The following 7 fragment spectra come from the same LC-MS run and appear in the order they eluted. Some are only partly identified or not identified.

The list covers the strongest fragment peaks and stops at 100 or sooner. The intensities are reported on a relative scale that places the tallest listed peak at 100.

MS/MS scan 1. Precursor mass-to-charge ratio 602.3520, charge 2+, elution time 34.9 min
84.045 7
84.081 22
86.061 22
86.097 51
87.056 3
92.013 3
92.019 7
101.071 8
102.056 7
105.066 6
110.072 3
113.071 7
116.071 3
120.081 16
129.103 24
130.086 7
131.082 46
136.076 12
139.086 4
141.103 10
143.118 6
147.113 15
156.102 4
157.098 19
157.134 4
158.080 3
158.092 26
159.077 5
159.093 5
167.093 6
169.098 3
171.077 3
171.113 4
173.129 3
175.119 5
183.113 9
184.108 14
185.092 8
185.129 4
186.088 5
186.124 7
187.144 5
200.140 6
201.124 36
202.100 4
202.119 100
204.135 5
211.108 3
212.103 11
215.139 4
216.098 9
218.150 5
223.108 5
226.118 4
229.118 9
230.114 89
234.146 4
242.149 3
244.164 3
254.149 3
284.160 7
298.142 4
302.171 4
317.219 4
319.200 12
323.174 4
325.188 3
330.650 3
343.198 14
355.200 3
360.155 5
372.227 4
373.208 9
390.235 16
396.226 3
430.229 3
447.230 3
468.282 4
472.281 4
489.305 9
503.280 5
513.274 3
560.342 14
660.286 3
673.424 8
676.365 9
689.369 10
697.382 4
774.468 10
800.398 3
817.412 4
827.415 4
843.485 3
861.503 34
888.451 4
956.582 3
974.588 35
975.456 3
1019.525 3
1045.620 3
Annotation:
- y1 +K, 147.113
- y2 +A, 218.150
- y3 +T, 319.200
- y4 +A, 390.235
- y5 +V, 489.305
- y6 +A, 560.342
- y7 +I, 673.424
- y8 +T, 774.468
- y9 +S, 861.503
- y10 +L, 974.588
- y11 +A, 1045.620
- b1 +(+57.02)-T, 159.077
- b2 +A, 230.114
- b3 +L, 343.198
- b4 +S, 430.229
- y1-H2O, 129.103
- y1-NH3, 130.086
- y2-H2O, 200.140
- y2-NH3, 201.124
- y3-NH3, 302.171
- y4-H2O, 372.227
- y4-NH3, 373.208
- y5-NH3, 472.281
- y9-H2O, 843.485
- y10-H2O, 956.582
- b2-H2O, 212.103
- b3-H2O, 325.188
- b7-H2O, 697.382
- a1, 131.082
- a2, 202.119
- AV-CO internal, 143.118
- AL-CO internal, 157.134
- AV internal, 171.113
- AL internal, 185.129
- TI-CO internal, 187.144
- TI internal, 215.139
- AVA internal, 242.149
- immonium K-NH3, 84.081
- immonium L/I, 86.097
Suggested sequence: (+57.02)-TALSTIAVATAK (75%)

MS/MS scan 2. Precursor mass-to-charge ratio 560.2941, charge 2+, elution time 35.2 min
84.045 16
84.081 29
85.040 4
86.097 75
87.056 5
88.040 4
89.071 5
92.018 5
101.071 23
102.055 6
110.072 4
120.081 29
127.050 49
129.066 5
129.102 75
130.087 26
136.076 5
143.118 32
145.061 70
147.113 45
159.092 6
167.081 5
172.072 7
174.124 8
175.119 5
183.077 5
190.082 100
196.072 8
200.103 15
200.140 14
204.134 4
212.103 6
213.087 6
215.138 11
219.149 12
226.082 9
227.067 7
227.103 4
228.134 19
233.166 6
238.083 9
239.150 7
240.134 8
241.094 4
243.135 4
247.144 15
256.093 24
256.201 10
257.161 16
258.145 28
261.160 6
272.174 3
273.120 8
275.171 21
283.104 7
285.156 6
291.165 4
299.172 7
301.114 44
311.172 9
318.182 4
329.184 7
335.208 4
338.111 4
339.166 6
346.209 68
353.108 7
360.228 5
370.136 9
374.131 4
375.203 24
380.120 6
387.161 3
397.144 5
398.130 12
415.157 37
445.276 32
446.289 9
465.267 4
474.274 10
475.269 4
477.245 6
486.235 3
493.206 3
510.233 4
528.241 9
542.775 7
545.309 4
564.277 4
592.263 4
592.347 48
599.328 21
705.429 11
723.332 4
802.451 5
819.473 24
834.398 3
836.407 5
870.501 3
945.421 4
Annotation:
- y1 +K, 147.113
- y2 +Q, 275.171
- y3 +A, 346.209
- y4 +V, 445.276
- y5 +F, 592.347
- y6 +I, 705.429
- y7 +N, 819.473
- y8++ +Q, 474.274
- b2 +(+57.02)-DQ, 301.114
- b3 +N, 415.157
- b4 +I, 528.241
- y1-H2O, 129.102
- y1-NH3, 130.087
- y2-H2O, 257.161
- y2-NH3, 258.145
- y3-NH3, 329.184
- y7-NH3, 802.451
- b2-H2O, 283.104
- b3-H2O, 397.144
- b3-NH3, 398.130
- b4-H2O, 510.233
- a1, 145.061
- a2, 273.120
- a3, 387.161
- AQ internal, 200.103
- NI-CO internal, 200.140
- FV-CO internal, 219.149
- NI internal, 228.134
- IF-CO internal, 233.166
- FV internal, 247.144
- IF internal, 261.160
- VAQ internal, 299.172
- FVA internal, 318.182
- IFV internal, 360.228
- NIF internal, 375.203
- immonium Q-NH3, 84.045
- immonium K-NH3, 84.081
- immonium L/I, 86.097
- immonium N, 87.056
- immonium D, 88.040
- immonium Q, 101.071
- immonium F, 120.081
Suggested sequence: (+57.02)-DQNIFVAQK (80%)

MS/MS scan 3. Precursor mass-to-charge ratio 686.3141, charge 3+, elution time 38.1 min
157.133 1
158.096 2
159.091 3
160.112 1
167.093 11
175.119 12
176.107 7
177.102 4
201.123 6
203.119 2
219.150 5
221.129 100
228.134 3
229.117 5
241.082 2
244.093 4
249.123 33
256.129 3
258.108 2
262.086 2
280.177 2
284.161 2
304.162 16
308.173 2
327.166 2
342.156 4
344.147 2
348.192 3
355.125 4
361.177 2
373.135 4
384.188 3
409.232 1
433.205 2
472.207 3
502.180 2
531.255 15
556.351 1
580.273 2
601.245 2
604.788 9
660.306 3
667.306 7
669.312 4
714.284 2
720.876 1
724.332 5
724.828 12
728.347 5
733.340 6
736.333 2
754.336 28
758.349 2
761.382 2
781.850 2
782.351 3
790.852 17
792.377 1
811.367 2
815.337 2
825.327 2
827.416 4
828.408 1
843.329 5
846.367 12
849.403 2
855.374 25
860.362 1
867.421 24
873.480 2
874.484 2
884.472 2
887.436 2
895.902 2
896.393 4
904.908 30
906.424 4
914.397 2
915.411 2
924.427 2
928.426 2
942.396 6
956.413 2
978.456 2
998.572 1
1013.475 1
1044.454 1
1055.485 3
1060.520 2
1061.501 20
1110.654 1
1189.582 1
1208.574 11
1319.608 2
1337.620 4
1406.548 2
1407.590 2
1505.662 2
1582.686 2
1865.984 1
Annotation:
- y1 +R, 175.119
- y2 +E, 304.162
- y3 +E, 433.205
- y4 +F, 580.273
- y5 +S, 667.306
- y6 +S, 754.336
- y7 +I, 867.421
- y8 +H(+57.02), 1061.501
- y8++, 531.255
- y9 +F, 1208.574
- y9++, 604.788
- y10 +E, 1337.620
- y10++, 669.312
- y11++ +Q, 733.340
- y12++ +D, 790.852
- y13++ +E, 855.374
- y14++ +V, 904.908
- b2 +TF, 249.123
- b3 +V, 348.192
- y6-H2O, 736.333
- y7-H2O, 849.403
- y10-H2O, 1319.608
- y10-H2O++, 660.306
- y11-H2O++, 724.332
- y11-NH3++, 724.828
- y12-H2O++, 781.850
- y13-H2O++, 846.367
- y14-H2O++, 895.902
- y14-NH3++, 896.393
- a2, 221.129
- IS internal, 201.123
- VE internal, 229.117
- DQ internal, 244.093
- QE internal, 258.108
- H(+57.02)I-CO internal, 280.177
- H(+57.02)I internal, 308.173
- FH(+57.02) internal, 342.156
- VED internal, 344.147
- EDQ-H2O internal, 355.125
- EDQ internal, 373.135
- VEDQ internal, 472.207
- EDQE internal, 502.180
- y12-H2O++ isotope, 782.351
Suggested sequence: TFVEDQEFH(+57.02)ISSFEER (75%)

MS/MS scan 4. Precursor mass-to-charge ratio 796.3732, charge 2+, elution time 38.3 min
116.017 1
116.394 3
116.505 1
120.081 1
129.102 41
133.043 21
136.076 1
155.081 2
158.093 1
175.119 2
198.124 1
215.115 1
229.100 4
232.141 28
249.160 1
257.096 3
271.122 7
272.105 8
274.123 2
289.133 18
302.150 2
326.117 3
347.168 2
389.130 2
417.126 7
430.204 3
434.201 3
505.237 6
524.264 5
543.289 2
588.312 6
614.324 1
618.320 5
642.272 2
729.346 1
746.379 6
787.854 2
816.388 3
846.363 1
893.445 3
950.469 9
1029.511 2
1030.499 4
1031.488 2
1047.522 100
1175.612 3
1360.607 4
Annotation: -
Suggested sequence: no reliable match

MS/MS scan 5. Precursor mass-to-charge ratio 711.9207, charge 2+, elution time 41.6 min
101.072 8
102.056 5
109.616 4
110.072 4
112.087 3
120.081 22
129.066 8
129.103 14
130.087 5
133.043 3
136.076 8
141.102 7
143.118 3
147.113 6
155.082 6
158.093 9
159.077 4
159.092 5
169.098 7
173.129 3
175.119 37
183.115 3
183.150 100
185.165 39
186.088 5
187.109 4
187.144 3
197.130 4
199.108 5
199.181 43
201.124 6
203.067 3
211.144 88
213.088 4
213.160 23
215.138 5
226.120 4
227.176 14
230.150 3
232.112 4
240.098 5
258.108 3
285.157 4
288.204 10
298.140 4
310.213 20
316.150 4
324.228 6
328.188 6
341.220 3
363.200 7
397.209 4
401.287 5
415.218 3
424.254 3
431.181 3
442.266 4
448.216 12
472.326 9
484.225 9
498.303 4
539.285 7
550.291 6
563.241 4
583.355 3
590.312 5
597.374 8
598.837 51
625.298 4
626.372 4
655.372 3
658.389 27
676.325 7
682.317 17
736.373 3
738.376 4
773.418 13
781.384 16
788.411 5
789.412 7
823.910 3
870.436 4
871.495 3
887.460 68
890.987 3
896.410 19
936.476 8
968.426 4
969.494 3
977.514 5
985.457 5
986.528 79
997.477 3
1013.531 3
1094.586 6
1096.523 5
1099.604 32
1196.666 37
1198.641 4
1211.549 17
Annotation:
- y1 +R, 175.119
- y2 +I, 288.204
- y3 +L, 401.287
- y4 +A, 472.326
- y5 +E(+57.02), 658.389
- y6 +D, 773.418
- y7 +N, 887.460
- y8 +V, 986.528
- y9 +L, 1099.604
- y10 +P, 1196.666
- y10++, 598.837
- y11++ +L, 655.372
- b2 +LL, 227.176
- b3 +P, 324.228
- y1-NH3, 158.093
- y7-NH3, 870.436
- y8-NH3, 969.494
- a2, 199.181
- PLV internal, 310.213
- PLVN internal, 424.254
- PLVND internal, 539.285
- immonium R-NH3, 112.087
Suggested sequence: LLPLVNDE(+57.02)ALIR (70%)

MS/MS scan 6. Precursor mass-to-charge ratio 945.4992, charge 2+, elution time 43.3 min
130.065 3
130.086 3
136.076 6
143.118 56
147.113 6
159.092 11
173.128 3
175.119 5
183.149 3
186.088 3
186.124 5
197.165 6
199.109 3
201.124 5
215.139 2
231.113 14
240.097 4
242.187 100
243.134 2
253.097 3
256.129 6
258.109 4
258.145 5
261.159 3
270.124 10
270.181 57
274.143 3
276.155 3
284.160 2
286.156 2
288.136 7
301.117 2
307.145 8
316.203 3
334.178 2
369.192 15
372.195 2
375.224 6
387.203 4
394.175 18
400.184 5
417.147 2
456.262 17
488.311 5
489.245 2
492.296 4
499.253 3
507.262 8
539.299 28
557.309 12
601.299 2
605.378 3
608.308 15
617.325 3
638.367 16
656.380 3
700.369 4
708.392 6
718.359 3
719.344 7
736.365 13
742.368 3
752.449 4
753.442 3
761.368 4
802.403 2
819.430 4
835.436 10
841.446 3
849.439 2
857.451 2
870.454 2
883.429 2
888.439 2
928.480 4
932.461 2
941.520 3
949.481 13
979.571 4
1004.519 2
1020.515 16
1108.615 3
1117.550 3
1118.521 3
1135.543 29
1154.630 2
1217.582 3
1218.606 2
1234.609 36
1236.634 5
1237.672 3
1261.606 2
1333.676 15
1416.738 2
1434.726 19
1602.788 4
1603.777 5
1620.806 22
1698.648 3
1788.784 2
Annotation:
- y1 +K, 147.113
- y2 +C(+57.02), 307.145
- y3 +S, 394.175
- y4 +L, 507.262
- y5 +T, 608.308
- y6 +Q, 736.365
- y7 +V, 835.436
- y8 +N, 949.481
- y9 +A, 1020.515
- y10 +D, 1135.543
- y11 +V, 1234.609
- y12 +V, 1333.676
- y13 +T, 1434.726
- y14 +W, 1620.806
- b2 +(+57.02)-LV, 270.181
- b3 +W, 456.262
- b4 +T, 557.309
- b5 +V, 656.380
- b10, 1154.630
- y1-NH3, 130.086
- y4-H2O, 489.245
- y6-H2O, 718.359
- y6-NH3, 719.344
- y8-NH3, 932.461
- y10-NH3, 1118.521
- y11-NH3, 1217.582
- y14-H2O, 1602.788
- y14-NH3, 1603.777
- y14-NH3++, 802.403
- b4-H2O, 539.299
- b5-H2O, 638.367
- a1, 143.118
- a2, 242.187
- TV-CO internal, 173.128
- AN internal, 186.088
- TV internal, 201.124
- TL internal, 215.139
- WT-H2O internal, 270.124
- VW internal, 286.156
- WT internal, 288.136
- DAN internal, 301.117
- VWT-H2O internal, 369.192
- VWT internal, 387.203
- VDAN internal, 400.184
- immonium W, 159.092
Suggested sequence: (+57.02)-LVWTVVDANVQTLSC(+57.02)K (65%)

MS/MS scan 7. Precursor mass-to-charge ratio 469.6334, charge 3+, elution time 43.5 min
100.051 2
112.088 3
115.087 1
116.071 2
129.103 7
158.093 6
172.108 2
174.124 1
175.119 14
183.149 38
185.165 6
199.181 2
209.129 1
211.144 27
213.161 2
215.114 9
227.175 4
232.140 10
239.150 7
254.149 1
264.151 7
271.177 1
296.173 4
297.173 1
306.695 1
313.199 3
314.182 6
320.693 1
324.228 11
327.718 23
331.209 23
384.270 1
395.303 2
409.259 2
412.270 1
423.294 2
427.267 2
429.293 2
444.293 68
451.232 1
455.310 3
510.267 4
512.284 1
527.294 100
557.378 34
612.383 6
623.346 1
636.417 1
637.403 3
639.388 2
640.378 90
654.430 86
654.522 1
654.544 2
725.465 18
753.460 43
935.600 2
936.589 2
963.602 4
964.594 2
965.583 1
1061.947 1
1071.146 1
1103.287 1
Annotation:
- y1 +R, 175.119
- y2 +G, 232.140
- y3 +V, 331.209
- y4 +L, 444.293
- y5 +L, 557.378
- y6 +P, 654.430
- y6++, 327.718
- b2 +(+57.02)-VR, 313.199
- b3 +V, 412.270
- b4 +D, 527.294
- b4++, 264.151
- b5 +L, 640.378
- b5++, 320.693
- b6 +L, 753.460
- b8 +PL, 963.602
- y1-NH3, 158.093
- y2-NH3, 215.114
- y3-NH3, 314.182
- y4-NH3, 427.267
- y6-NH3, 637.403
- b2-NH3, 296.173
- b4-NH3, 510.267
- b5-NH3, 623.346
- a1, 129.103
- a3, 384.270
- a5, 612.383
- a6, 725.465
- a8, 935.600
- LP-CO internal, 183.149
- LV-CO internal, 185.165
- LL-CO internal, 199.181
- LP internal, 211.144
- LV internal, 213.161
- LL internal, 227.175
- LLP internal, 324.228
- PLLV internal, 423.294
- immonium R-NH3, 112.088
Suggested sequence: (+57.02)-VRVDLLPLLVGR (75%)

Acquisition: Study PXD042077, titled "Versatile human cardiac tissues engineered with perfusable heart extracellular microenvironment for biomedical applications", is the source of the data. Sample organism: Sus scrofa domesticus. The sample: material: decellularized heart extracellular matrix hydrogel. Digestion of the proteins employed trypsin. Data were collected with HCD fragmentation on Q Exactive HF.